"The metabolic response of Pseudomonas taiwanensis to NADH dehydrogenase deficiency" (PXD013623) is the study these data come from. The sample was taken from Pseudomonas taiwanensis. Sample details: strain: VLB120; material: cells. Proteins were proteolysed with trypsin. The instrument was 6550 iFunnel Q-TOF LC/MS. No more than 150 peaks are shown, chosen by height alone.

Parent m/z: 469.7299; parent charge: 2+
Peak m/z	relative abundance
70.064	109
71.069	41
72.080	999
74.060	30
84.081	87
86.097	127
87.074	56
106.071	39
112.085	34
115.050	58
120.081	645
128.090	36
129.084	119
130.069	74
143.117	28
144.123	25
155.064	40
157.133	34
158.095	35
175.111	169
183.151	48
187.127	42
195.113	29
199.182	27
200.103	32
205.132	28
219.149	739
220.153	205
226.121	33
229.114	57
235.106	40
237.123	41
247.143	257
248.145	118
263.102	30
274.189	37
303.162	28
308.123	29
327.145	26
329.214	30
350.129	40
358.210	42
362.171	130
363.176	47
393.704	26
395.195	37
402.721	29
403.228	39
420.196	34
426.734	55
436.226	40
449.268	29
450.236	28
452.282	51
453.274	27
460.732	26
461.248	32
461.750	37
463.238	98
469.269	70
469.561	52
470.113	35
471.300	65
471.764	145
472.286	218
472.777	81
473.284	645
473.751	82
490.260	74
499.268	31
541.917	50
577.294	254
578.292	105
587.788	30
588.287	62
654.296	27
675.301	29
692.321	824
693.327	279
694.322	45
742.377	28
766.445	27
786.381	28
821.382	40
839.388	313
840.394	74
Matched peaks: imm. V at 72.080; imm. R-NH3 at 112.085; imm. F at 120.081; y1-NH3 at 158.095; a2 at 219.149; a2 M+1 at 220.153; int. FD-CO at 235.106; y4-NH3++ at 237.123; b2 at 247.143; int. FD at 263.102; b3 at 362.171; b3 M+1 at 363.176; y3 at 403.228; y7++ at 420.196; p-H2O++ at 460.732; y4 at 490.260; y5 at 577.294; y5 M+1 at 578.292; y6 at 692.321; y6 M+1 at 693.327; y7-H2O at 821.382; y7 at 839.388; y7 M+1 at 840.394
Candidates:
1. VFDSSVER: 99%
Mods: none
Elemental formula: C40H63N11O15
Bonds covered: 5 of 7
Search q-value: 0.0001
Precursor neutral mass: 937.445 Da